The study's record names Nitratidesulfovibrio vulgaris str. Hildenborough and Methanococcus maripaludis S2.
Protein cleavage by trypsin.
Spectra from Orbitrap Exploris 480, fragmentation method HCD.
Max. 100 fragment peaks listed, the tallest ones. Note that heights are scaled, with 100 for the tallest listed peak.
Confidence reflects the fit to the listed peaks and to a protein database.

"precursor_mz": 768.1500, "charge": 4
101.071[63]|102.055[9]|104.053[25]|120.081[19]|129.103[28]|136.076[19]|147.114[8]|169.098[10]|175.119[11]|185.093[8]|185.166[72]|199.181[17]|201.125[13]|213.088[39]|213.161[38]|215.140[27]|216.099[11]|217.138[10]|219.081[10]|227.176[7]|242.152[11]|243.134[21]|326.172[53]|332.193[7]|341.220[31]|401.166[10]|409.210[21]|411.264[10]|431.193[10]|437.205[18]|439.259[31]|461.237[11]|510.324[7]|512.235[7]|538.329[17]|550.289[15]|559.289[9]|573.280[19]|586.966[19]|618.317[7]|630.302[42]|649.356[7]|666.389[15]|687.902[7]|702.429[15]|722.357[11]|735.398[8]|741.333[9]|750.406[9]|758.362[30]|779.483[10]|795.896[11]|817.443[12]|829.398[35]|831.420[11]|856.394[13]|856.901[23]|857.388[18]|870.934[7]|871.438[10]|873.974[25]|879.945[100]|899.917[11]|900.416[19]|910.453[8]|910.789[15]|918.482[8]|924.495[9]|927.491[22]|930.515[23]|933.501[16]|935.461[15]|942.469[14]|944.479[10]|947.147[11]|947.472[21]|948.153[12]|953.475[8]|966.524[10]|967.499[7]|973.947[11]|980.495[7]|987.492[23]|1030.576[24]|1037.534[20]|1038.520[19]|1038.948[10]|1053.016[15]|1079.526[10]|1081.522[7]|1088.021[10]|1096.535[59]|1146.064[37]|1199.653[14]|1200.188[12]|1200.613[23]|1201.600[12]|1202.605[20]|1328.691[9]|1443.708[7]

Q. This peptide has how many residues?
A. 27 residues long.

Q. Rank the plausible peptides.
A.
1. VIQPDILVSMSQPAFDKYGYDLKENAK (confident, 99%)

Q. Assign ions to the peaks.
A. imm(Q) (101.07) | imm(E) (102.06) | imm(M) (104.05) | imm(F) (120.08) | y1-H2O+ (129.10) | imm(Y) (136.08) | y1+ (147.11) | a2+ (185.17) | y2-NH3+ (201.13) | b2+ (213.16) | internal-PDI (326.17) | y3+ (332.19) | b3+ (341.22) | internal-PAFD (431.19) | internal-PDIL (439.26) | y4+ (461.24) | internal-PDILV (538.33) | internal-PAFDK (559.29) | y15+++ (586.97) | b6-NH3+ (649.36) | b6+ (666.39) | y6+ (702.43) | y12++ (722.36) | b7+ (779.48) | y13++ (795.90) | y7+ (817.44) | y14++ (831.42) | y15-H2O++ (870.93) | y15-NH3++ (871.44) | y15++ (879.95) | y24+++ (910.45) | y24+++ M+1 (910.79) | y16-NH3++ (935.46) | y8+ (980.50) | y17++ (987.49) | y9+ (1037.53) | y18++ (1053.02) | y19-NH3++ (1088.02) | y19++ (1096.54) | y20++ (1146.06) | y10+ (1200.61) | y21++ (1202.61) | y11+ (1328.69) | y12+ (1443.71)

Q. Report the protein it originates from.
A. 2-oxoglutarate oxidoreductase gamma subunit (korG, Q6LXN4, Methanococcus maripaludis), residues 65 to 91.